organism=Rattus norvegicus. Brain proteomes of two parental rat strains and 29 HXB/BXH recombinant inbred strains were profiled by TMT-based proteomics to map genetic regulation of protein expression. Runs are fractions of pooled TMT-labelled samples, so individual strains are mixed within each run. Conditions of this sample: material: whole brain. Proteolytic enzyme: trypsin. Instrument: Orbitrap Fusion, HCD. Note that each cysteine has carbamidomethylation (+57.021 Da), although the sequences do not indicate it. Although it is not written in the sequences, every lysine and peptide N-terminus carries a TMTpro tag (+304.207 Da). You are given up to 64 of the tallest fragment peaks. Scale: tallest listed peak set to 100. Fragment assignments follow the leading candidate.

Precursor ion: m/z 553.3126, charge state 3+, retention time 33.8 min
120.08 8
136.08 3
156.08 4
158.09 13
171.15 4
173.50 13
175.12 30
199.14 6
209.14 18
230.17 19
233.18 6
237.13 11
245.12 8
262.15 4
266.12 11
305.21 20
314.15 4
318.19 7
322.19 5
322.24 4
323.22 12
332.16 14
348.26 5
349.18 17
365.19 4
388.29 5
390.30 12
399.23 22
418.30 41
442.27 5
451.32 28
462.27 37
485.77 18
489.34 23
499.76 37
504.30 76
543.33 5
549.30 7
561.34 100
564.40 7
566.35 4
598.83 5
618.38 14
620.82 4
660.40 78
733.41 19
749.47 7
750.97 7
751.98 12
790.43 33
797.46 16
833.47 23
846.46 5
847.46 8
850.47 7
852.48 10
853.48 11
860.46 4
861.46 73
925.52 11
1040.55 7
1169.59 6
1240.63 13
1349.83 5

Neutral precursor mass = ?
Applying (m/z − 1.00728) × 3 yields 1656.916 Da.

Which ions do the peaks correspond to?
* 175.12 = y1
* 262.15 = y2
* 349.18 = y3
* 462.27 = y4
* 561.34 = y5
* 660.40 = y6
* 797.46 = y7
* 399.23 = y7^2
* 925.52 = y9
* 1040.55 = y10
* 1169.59 = y11
* 1240.63 = y12
* 620.82 = y12^2
* 418.30 = b1
* 489.34 = b2
* 618.38 = b3
* 733.41 = b4
* 790.43 = b5
* 861.46 = b6
* 499.76 = b7^2
* 549.30 = b8^2
* 598.83 = b9^2
* 158.09 = y1-NH3
* 245.12 = y2-NH3
* 332.16 = y3-NH3
* 543.33 = y5-H2O
* 390.30 = a1
* 833.47 = a6
* 171.15 = internal VV-CO
* 199.14 = internal VV
* 209.14 = internal HV-CO
* 237.13 = internal HV
* 266.12 = internal GAH
* 365.19 = internal GAHV
* 305.21 = cleaved tag

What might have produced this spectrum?
- LAEDGAHVVISSR (99%)